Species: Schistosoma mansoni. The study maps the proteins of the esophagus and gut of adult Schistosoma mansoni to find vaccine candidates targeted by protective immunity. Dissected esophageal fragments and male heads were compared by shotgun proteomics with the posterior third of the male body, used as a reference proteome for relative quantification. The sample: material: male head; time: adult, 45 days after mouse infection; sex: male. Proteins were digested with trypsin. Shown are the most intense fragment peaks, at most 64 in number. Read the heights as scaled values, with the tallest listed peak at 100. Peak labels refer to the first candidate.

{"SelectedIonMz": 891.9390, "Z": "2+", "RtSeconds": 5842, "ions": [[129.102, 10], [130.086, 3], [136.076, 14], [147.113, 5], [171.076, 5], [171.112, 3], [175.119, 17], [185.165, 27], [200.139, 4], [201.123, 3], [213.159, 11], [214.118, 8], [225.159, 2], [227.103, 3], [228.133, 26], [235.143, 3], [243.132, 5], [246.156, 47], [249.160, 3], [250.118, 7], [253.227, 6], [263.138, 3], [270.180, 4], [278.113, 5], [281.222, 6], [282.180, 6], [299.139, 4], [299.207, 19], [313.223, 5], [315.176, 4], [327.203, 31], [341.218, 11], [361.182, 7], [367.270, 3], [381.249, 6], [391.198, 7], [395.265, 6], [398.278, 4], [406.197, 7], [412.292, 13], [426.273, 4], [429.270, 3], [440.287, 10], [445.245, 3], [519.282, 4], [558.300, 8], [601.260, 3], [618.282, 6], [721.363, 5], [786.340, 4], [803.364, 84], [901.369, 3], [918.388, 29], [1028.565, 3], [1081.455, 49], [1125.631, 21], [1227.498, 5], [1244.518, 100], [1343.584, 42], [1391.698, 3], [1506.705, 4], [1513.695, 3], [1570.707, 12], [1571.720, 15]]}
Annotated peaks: 175.119: y1, 246.156: y2, 361.182: y3, 618.282: y5, 803.364: y7, 918.388: y8, 1081.455: y9, 1244.518: y10, 1343.584: y11, 1513.695: y13, 1570.707: y14, 213.159: b2, 270.180: b3, 327.203: b4, 440.287: b5, 601.260: y5-NH3, 786.340: y7-NH3, 901.369: y8-NH3, 1227.498: y10-NH3, 185.165: a2, 299.207: a4, 412.292: a5, 171.112: internal GL, 214.118: internal VGG, 228.133: internal GGL, 235.143: internal VY-CO, 263.138: internal VY, 136.076: imm(Y), 1571.720: y14 isotope
Plausible peptides:
1. LVGGLVYYDGQQEDAR (0.99)
Molecular formula: C78H119N21O27; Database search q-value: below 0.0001
Probably co-isolated: NYILDQTNVYPSAQR (2+), giving 278.113: b2, 391.198: b3, 558.300: y5, 721.363: y6, 1391.698: y12